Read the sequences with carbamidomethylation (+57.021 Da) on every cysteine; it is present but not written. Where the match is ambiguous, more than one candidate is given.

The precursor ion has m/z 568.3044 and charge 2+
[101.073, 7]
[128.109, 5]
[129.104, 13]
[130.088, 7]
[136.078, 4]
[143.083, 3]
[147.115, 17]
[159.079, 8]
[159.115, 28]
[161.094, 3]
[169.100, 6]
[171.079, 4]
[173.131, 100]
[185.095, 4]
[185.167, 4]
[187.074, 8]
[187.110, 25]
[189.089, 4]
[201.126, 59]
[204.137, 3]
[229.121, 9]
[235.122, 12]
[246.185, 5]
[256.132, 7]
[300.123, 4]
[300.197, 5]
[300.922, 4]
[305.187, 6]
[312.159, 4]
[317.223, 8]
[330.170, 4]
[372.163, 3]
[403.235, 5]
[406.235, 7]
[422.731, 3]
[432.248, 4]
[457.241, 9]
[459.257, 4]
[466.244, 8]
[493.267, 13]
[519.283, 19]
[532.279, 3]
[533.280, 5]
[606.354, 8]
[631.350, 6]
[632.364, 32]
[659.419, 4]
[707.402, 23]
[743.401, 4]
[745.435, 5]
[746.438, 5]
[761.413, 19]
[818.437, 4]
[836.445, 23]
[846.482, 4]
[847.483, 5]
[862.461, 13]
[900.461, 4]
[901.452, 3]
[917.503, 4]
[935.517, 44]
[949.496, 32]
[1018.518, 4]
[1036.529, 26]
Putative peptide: VSSTELSDAVK
Probability correct: 0.99
Formula: C47H82N12O20
Matched intensity: 40%
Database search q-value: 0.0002
Annotation:
y(1)-H2O: 129.10
y(1)-NH3: 130.09
y(1): 147.12
a(2): 159.12
b(2)-H2O: 169.10
b(2): 187.11
y(2): 246.19
b(3)-H2O: 256.13
y(3)-NH3: 300.20
internal-ELS-H2O: 312.16
y(3): 317.22
internal-ELS: 330.17
y(8)-H2O(2+): 422.73
y(4): 432.25
y(9)-H2O(2+): 466.24
y(5): 519.28
y(6): 632.36
y(7)-H2O: 743.40
y(7): 761.41
y(8): 862.46
y(9): 949.50
y(10)-H2O: 1018.52
y(10): 1036.53
Likely co-fragmented peptide: TVVETLSTTGK, charge 2, m/z 568.33; its peaks: b(2) 201.13, y(2) 204.14, y(3) 305.19, y(4) 406.24, y(5) 493.27, y(6) 606.35, y(7) 707.40, y(8) 836.45, y(9) 935.52

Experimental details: Conditions of this sample: material: bacterial cells; medium: meat simulation medium; time: exponential growth phase. Protease: trypsin. Peptides were fragmented with HCD and the spectra were recorded on Q Exactive HF-X.